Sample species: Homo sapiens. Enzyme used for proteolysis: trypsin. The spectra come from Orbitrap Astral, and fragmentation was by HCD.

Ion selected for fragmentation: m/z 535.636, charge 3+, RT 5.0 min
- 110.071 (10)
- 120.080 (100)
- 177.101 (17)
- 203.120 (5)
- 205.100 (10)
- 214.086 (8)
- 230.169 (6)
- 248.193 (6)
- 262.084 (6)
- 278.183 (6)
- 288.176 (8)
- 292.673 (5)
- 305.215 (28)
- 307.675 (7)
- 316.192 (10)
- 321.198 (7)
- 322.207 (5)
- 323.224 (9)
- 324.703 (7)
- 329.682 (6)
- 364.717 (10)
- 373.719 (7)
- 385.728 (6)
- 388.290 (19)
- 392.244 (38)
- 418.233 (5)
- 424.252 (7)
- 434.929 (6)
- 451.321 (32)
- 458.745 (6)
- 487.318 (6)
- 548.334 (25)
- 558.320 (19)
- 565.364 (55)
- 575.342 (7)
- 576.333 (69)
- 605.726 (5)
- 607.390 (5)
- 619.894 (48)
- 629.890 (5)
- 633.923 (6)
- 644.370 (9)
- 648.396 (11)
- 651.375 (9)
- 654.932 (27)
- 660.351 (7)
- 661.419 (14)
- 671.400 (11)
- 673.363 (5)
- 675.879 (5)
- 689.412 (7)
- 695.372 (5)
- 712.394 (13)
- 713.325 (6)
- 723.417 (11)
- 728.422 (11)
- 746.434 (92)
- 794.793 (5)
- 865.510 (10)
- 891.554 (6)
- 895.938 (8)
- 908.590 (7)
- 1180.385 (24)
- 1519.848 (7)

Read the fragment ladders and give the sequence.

The 3+ precursor at m/z 535.636 corresponds to a neutral mass of 1603.886 Da.

Reading from the C-terminal end, the y series starts at water plus a proton (19.018):
y1 451.321: +432.303 = K(+304.21)
y2 565.364: +114.043 = N
y3 712.394: +147.030 = M(+15.99)
Intact peptide (MH+) less the final y ion: 892.50 = a gap (residues unknown)

b series, read from the N-terminus, beginning at a proton (1.007):
b1 392.244: +391.237 = S with the terminal +304.21
b3 576.333: +184.089 = tentatively P + S, order unknown
b4 689.412: +113.079 = L/I
b5 746.434: +57.022 = G

Joining the ladders at b 746.434 and y 712.394: 147.07 = F

Partial sequence: (+304.21)-S[gap 184.089]LGFM(+15.99)NK(+304.21). L stands for leucine or isoleucine, which have the same mass.

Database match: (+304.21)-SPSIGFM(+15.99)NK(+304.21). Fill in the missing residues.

184.089 = PS (calculated 184.085)
The peptide's calculated mass is 1603.889 Da.

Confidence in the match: secure, 99%
Annotated peaks: {"451.32": "y1", "565.36": "y2", "712.39": "y3", "458.75": "y5 2+", "392.24": "b1", "576.33": "b3", "689.41": "b4", "746.43": "b5", "648.40": "y3-CH4SO", "695.37": "y3-NH3", "558.32": "b3-H2O", "671.40": "b4-H2O", "728.42": "b5-H2O", "548.33": "a3", "661.42": "a4", "262.08": "int. M(+15.99)N", "120.08": "imm(F)", "305.22": "whole tag"}